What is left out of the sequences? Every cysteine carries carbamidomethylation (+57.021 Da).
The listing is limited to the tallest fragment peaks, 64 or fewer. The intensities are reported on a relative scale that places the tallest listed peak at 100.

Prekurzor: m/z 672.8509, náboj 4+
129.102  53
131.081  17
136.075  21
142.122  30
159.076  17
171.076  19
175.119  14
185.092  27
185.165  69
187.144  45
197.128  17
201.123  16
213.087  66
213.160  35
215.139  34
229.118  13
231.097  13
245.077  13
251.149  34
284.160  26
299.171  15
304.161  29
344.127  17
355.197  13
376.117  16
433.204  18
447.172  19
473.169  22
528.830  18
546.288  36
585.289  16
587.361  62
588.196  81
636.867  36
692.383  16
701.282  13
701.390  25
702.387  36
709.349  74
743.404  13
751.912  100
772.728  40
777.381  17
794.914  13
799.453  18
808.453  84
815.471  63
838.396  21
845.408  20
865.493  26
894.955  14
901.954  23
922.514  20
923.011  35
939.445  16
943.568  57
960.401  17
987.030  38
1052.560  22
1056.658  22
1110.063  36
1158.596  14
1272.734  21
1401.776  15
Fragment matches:
y5	587.361
y6 +D	702.387
y7 +L	815.471
y8 +K	943.568
y9 +I	1056.658
y9 2+	528.830
y11 +SE	1272.734
y11 2+	636.867
y12 +E	1401.776
y12 2+	701.390
y13 2+ +T	751.912
y14 2+ +L	808.453
y16 2+ +DI	922.514
y17 2+ +E	987.030
y18 2+ +M	1052.560
y19 2+ +D	1110.063
y20 2+ +P	1158.596
y20 3+	772.728
b2 +IT	215.139
b6	585.289
b9 +MED	960.401
y1-H2O	129.102
y12-H2O 2+	692.383
y13-NH3 2+	743.404
y14-H2O 2+	799.453
b2-H2O	197.128
b3-H2O	284.160
b4-H2O	355.197
a2	187.144
int SA-CO	131.081
int SA	159.076
int PD-CO	185.092
int DI-CO	201.123
int PD	213.087
int DI	229.118
int TE	231.097
int ED	245.077
int PDM	344.127
int DME	376.117
int TESE	447.172
int PDME	473.169
int PDMED	588.196
int PDMEDI	701.282
y16 2+ 13C	923.011
ID: ITSAPDMEDILTESEIKLDGVRQK, 0.99
Modified residues: none
Chemical formula: C114H194N30O42S
Neutral mass: 2687.374 Da

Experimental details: The sample was taken from Homo sapiens. Experimental condition: clinical group: histologically normal; time: fetal; material: ovary; extract: basic reversed-phase peptide fractionation; method: basic reversed-phase fractionation, LTQ Orbitrap Elite; fraction: 11. Protease used: trypsin. Fragmentation was carried out by HCD.